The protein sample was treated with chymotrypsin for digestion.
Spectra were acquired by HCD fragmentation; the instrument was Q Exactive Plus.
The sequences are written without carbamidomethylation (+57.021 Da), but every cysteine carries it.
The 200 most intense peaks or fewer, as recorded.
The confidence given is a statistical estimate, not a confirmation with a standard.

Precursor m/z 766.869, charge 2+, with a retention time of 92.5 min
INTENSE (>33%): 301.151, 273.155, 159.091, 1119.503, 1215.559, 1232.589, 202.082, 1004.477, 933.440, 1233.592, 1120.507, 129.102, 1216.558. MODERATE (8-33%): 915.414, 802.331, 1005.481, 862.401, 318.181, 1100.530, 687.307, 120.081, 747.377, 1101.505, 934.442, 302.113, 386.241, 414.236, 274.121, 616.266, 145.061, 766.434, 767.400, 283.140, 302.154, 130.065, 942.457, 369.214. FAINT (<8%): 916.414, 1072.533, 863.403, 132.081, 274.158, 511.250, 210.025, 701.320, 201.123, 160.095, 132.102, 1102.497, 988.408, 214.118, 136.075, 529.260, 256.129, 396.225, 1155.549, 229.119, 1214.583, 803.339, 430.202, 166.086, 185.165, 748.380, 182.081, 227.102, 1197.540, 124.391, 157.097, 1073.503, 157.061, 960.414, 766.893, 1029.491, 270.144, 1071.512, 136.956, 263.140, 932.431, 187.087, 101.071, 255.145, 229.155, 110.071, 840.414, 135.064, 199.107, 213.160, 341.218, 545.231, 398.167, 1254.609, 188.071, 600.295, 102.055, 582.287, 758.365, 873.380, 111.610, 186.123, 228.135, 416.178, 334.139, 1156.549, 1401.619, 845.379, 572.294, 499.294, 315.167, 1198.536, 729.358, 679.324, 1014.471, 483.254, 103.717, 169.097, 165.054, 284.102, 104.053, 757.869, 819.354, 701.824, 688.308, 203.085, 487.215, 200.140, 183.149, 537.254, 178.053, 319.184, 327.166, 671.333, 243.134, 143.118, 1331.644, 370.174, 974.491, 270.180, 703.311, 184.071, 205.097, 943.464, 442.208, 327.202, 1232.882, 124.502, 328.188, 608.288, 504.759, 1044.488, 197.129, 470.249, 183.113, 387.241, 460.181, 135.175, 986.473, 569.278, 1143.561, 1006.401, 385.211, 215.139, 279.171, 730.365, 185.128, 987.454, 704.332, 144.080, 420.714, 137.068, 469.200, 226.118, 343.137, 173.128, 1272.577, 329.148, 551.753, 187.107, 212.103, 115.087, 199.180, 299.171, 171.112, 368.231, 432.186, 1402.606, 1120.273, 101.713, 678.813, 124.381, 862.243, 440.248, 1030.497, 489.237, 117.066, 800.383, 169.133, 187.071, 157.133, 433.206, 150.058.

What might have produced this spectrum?
1. SGGVLDAADRSADWL: 0.99

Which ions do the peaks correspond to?
117.066 → a2
129.102 → internal GV-CO
132.102 → y1
145.061 → b2
157.097 → internal GV
159.091 → imm W
160.095 → imm W isotope
184.071 → b3-H2O
185.165 → internal VL-CO
187.071 → internal DA
201.123 → internal LD-CO
202.082 → b3
203.085 → b3 isotope
213.160 → internal VL
214.118 → internal GGV
229.119 → internal LD
270.180 → internal GVL
273.155 → a4
274.158 → a4 isotope
283.140 → b4-H2O
301.151 → b4
302.113 → internal DW
302.154 → b4 isotope
318.181 → y2
319.184 → y2 isotope
327.202 → internal GGVL
328.188 → internal VLD
386.241 → a5
387.241 → a5 isotope
396.225 → b5-H2O
414.236 → b5
430.202 → internal ADRS
433.206 → y3
460.181 → internal SADW
511.250 → b6-H2O
529.260 → b6
582.287 → b7-H2O
600.295 → b7
608.288 → b13^2+
671.333 → b8
701.320 → b14^2+
701.824 → b14^2+ isotope
747.377 → y6
748.380 → y6 isotope
757.869 → precursor-H2O^2+
758.365 → precursor-H2O^2+ isotope
845.379 → y7-NH3
862.401 → y7
863.403 → y7 isotope
933.440 → y8
934.442 → y8 isotope
942.457 → b10
943.464 → b10 isotope
986.473 → y9-H2O
987.454 → y9-NH3
1004.477 → y9
1005.481 → y9 isotope
1029.491 → b11
1030.497 → b11 isotope
1072.533 → a12
1100.530 → b12
1119.503 → y10
1120.507 → y10 isotope
1197.540 → b13-H2O
1198.536 → b13-H2O isotope
1214.583 → y11-H2O
1215.559 → b13
1216.558 → b13 isotope
1232.589 → y11
1233.592 → y11 isotope
1331.644 → y12